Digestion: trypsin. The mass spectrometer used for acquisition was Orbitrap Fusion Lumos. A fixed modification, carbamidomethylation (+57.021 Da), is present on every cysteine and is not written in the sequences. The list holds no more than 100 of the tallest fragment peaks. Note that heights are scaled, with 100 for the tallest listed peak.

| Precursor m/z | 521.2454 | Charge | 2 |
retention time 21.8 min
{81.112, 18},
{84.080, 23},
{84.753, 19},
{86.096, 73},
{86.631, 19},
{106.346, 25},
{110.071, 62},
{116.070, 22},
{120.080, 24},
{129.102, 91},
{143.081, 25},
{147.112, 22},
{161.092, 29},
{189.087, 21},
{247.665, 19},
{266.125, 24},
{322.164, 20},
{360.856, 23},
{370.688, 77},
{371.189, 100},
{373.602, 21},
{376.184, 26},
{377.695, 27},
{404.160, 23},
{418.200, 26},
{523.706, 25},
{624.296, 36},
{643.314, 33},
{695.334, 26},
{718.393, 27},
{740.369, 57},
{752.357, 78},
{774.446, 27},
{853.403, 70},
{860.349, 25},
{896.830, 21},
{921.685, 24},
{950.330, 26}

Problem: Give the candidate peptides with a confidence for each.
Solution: STTGAFTNDK
Certainty: 99%
Alternative assignments: none

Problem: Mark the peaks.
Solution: 129.102 (y1-18), 752.357 (y7), 853.403 (y8), 624.296 (y5), 161.092 (a2), 376.184 (y3), 695.334 (y6), 120.080 (imm. F), 84.080 (imm. K-17), 147.112 (y1), 189.087 (b2)

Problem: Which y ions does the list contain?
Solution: y1, y3, y5, y6, y7 and y8.

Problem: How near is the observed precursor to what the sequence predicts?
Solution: We calculate m/z 521.2460, so the error is -1.2 ppm.

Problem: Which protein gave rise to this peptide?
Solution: Lipocalin-like domain-containing protein (CTM59_04140, A0A2M8TMZ7), residues 299 to 308; the same sequence is also encoded elsewhere (other genes: 9).